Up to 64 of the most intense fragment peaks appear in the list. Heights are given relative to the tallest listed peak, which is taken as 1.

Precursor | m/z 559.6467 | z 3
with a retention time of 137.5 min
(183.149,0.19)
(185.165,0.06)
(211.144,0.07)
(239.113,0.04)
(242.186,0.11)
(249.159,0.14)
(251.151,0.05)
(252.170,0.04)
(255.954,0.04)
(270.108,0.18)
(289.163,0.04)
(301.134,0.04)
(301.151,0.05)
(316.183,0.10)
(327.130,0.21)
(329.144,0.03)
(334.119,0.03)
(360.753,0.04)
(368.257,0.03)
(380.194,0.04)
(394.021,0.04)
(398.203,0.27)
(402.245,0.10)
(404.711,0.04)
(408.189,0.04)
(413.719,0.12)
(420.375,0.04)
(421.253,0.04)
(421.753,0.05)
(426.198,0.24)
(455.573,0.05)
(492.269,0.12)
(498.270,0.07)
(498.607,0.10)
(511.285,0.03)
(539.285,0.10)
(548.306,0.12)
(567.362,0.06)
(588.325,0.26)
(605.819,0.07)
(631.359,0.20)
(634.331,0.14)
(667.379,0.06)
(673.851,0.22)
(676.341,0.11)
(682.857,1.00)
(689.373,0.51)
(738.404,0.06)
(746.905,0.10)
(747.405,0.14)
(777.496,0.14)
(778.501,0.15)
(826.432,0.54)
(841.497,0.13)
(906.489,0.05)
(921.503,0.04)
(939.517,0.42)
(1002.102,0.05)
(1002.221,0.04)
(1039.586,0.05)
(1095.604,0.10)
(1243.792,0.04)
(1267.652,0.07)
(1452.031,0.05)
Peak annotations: 682.857 (y12²⁺), 826.432 (y6), 689.373 (y5), 939.517 (y7), 398.203 (KPGD internal), 588.325 (y4), 426.198 (PGDGV internal), 673.851 (y12-H2O²⁺), 327.130 (PGDG internal), 270.108 (PGD internal), 747.405 (y13²⁺ isotope), 634.331 (y11²⁺), 413.719 (y6²⁺), 548.306 (y9²⁺), 242.186 (LK internal), 746.905 (y13²⁺), 402.245 (y3), 539.285 (PGDGVI internal), 1095.604 (y9), 498.607 (y13³⁺ isotope), 498.270 (y13³⁺), 605.819 (y10²⁺), 1267.652 (y11), 251.151 (IH internal), 455.573 (y12³⁺), 239.113 (HT internal), 289.163 (y2), 921.503 (y7-H2O), 404.711 (y6-H2O²⁺), 511.285 (y8-NH3²⁺), 329.144 (GDGV internal)
Candidate: ALKPGDGVIHTWLNR
Match confidence: firm
Mods: none; Molecular formula: C76H121N23O20; Calculated mass: 1675.9158 Da; Explained intensity: 70%; Bond coverage: 11 of 14; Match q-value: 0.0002; Protein: Aconitate hydratase B (acn, Q8KEY9); Precursor neutral mass: 1675.918 Da; Specificity: one end was not made by the enzyme; Residues whose order the peaks leave open: A1-L2, G7-V8, N14-R15

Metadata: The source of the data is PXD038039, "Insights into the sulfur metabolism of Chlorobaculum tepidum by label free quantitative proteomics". Sample from Chlorobaculum tepidum TLS. Recorded for this sample: material: whole cell lysate; time: 40 hours post incubation. Digest: trypsin. Which fragmentation method? HCD.